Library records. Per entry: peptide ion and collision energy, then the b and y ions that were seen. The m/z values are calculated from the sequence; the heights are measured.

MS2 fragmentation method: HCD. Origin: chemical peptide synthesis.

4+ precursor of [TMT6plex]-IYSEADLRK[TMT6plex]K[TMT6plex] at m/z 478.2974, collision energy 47
297.2164 3 y(3)³⁺
334.9111 100 y(4)³⁺
343.2543 94 b(1)
367.2704 44 y(2)²⁺
376.2757 57 y(1)
396.9325 3 y(6)³⁺
501.8630 19 y(4)²⁺
506.3176 52 b(2)
559.3765 4 y(5)²⁺
593.3496 33 b(3)
702.9324 5 y(8)²⁺
722.3922 27 b(4)
784.4641 8 y(9)²⁺
793.4293 9 b(5)
908.4563 22 b(6)

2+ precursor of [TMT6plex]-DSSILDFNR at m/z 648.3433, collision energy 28
175.1190 32 y(1)
289.1619 4 y(2)
345.1971 22 b(1)
432.2292 9 b(2)
436.2303 98 y(3)
519.2612 23 b(3)
551.2573 6 y(4)
632.3453 35 b(4)
664.3413 6 y(5)
745.4293 18 b(5)
777.4254 4 y(6)
860.4563 100 b(6)
864.4574 6 y(7)
951.4894 28 y(8)
1007.5247 7 b(7)
1121.5676 10 b(8)

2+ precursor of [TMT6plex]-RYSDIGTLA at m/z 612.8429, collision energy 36
203.1390 20 y(2)
376.2004 100 b(4)²⁺
386.2713 6 b(1)
432.7425 8 b(5)²⁺
461.2532 28 b(6)²⁺
511.7770 41 b(7)²⁺
568.3191 12 b(8)²⁺
636.3667 3 b(3)
751.3936 44 b(4)
864.4777 6 b(5)
921.4991 22 b(6)
1022.5468 20 b(7)

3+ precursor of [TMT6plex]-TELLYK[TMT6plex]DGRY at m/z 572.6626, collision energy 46
182.0812 6 y(1)
198.1055 2 y(3)²⁺
331.2179 23 b(1)
338.1823 2 y(2)
395.2037 87 y(3)
434.2479 2 y(5)²⁺
460.2605 100 b(2)
510.2307 8 y(4)
573.3445 71 b(3)
603.8785 4 b(6)²⁺
661.3920 11 b(7)²⁺
686.4286 37 b(4)
689.9028 6 b(8)²⁺
849.4919 9 b(5)
867.4886 8 y(5)
1030.5519 4 y(6)
1143.6360 3 y(7)
1256.7201 2 y(8)

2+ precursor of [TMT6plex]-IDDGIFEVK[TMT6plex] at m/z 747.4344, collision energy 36
343.2543 35 b(1)
376.2757 82 y(1)
458.2812 64 b(2)
475.3441 41 y(2)
573.3082 100 b(3)
604.3867 20 y(3)
630.3297 19 b(4)
743.4137 31 b(5)
751.4551 35 y(4)
864.5392 5 y(5)
890.4821 14 b(6)
921.5607 55 y(6)
1019.5247 29 b(7)
1036.5876 21 y(7)
1118.5931 12 b(8)
1151.6146 21 y(8)

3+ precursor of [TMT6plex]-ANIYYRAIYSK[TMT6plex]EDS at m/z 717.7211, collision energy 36
301.2073 56 b(1)
415.2502 50 b(2)
505.7847 81 b(6)²⁺
528.3343 87 b(3)
541.3032 19 b(7)²⁺
597.8453 19 b(8)²⁺
679.3770 6 b(9)²⁺
691.3976 100 b(4)
707.3773 25 y(4)
722.8929 6 b(10)²⁺
730.8828 6 y(10)²⁺
794.4093 56 y(5)
812.4144 12 y(11)²⁺
854.4610 25 b(5)
868.9565 6 y(12)²⁺
925.9779 19 y(13)²⁺
957.4727 56 y(6)
1070.5568 19 y(7)
1141.5939 31 y(8)

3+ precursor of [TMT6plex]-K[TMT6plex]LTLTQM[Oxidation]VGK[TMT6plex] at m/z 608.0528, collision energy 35
266.6864 2 y(3)²⁺
294.2177 10 b(1)²⁺
340.2041 3 y(4)²⁺
350.7597 13 b(2)²⁺
376.2757 14 y(1)
401.2836 52 b(3)²⁺
404.2334 2 y(5)²⁺
433.2972 86 y(2)
457.8256 42 b(4)²⁺
508.3494 58 b(5)²⁺
532.3656 54 y(3)
572.3787 100 b(6)²⁺
645.8964 28 b(7)²⁺
679.4010 12 y(4)
695.4306 9 b(8)²⁺
700.5121 4 b(2)
723.9413 3 b(9)²⁺
807.4596 4 y(5)
908.5073 3 y(6)
914.6439 8 b(4)
1015.6916 7 b(5)
1143.7501 4 b(6)

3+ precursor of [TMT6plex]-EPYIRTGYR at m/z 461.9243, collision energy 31
175.1190 26 y(1)
248.6293 2 y(4)²⁺
326.6799 4 y(5)²⁺
338.1823 2 y(2)
359.2128 52 b(1)
383.2219 4 y(6)²⁺
395.2037 13 y(3)
444.7607 15 b(5)²⁺
456.2656 39 b(2)
495.2845 3 b(6)²⁺
496.2514 36 y(4)
513.2800 100 y(8)²⁺
523.7952 14 b(7)²⁺
605.3269 34 b(8)²⁺
619.3289 56 b(3)
732.4130 10 b(4)
1025.5527 1 y(8)

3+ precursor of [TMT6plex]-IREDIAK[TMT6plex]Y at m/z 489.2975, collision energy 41
182.0812 5 y(1)
250.1813 14 b(2)²⁺
314.7026 8 b(3)²⁺
343.2543 14 b(1)
372.2161 100 b(4)²⁺
428.7581 5 b(5)²⁺
464.2767 6 b(6)²⁺
499.3554 2 b(2)
539.3391 32 y(2)
610.3762 41 y(3)
628.3979 3 b(3)
723.4603 23 y(4)
743.4249 26 b(4)
838.4872 7 y(5)
856.5090 8 b(5)
927.5461 15 b(6)
967.5298 5 y(6)

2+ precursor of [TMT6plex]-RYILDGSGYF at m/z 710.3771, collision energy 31
166.0863 15 y(1)
329.1496 9 y(2)
386.2713 4 b(1)
445.7685 100 b(5)²⁺
474.2792 4 b(6)²⁺
517.7952 10 b(7)²⁺
530.2245 1 y(5)
546.3060 41 b(8)²⁺
549.3347 2 b(2)
627.8376 30 b(9)²⁺
662.4187 4 b(3)
775.5027 6 b(4)
890.5297 19 b(5)
947.5512 4 b(6)
1034.5833 7 b(7)
1091.6046 37 b(8)
1254.6680 6 b(9)

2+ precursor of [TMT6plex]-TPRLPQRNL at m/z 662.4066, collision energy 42
132.1019 3 y(1)
246.1448 7 y(2)
331.2179 100 b(1)
349.2315 5 b(4)²⁺
397.7579 3 b(5)²⁺
402.2459 10 y(3)
448.7749 3 y(7)²⁺
461.7872 9 b(6)²⁺
497.3012 36 y(8)²⁺
530.3045 2 y(4)
539.8378 79 b(7)²⁺
596.8593 49 b(8)²⁺
627.3573 60 y(5)
697.4558 6 b(4)
740.4413 25 y(6)
794.5086 3 b(5)
896.5425 3 y(7)
922.5671 14 b(6)
993.5952 18 y(8)

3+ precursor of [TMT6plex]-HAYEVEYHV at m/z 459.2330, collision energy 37
118.0863 4 y(1)
184.1182 21 b(1)²⁺
219.6367 9 b(2)²⁺
255.1452 58 y(2)
301.1684 10 b(3)²⁺
365.6897 21 b(4)²⁺
367.2291 100 b(1)
415.2239 6 b(5)²⁺
418.2085 13 y(3)
438.2662 86 b(2)
547.2511 9 y(4)
601.3296 19 b(3)
646.3195 6 y(5)
730.3721 22 b(4)
775.3621 3 y(6)
829.4406 6 b(5)
958.4832 8 b(6)

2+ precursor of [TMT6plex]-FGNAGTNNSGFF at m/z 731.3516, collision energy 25
166.0863 35 y(1)
313.1547 70 y(2)
370.1761 9 y(3)
377.2386 5 b(1)
457.2082 8 y(4)
548.3030 28 b(3)
571.2511 6 y(5)
619.3401 40 b(4)
676.3616 24 b(5)
777.4092 57 b(6)
891.4522 43 b(7)
1005.4951 35 b(8)
1092.5271 30 b(9)
1149.5486 100 b(10)
1296.6171 6 b(11)

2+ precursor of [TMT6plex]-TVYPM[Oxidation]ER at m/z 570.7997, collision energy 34
175.1190 79 y(1)
304.1616 15 y(2)
331.2179 32 b(1)
430.2863 49 b(2)
548.2497 7 y(4)
593.3496 100 b(3)
690.4024 4 b(4)
711.3130 5 y(5)
810.3815 5 y(6)
837.4378 4 b(5)
966.4804 5 b(6)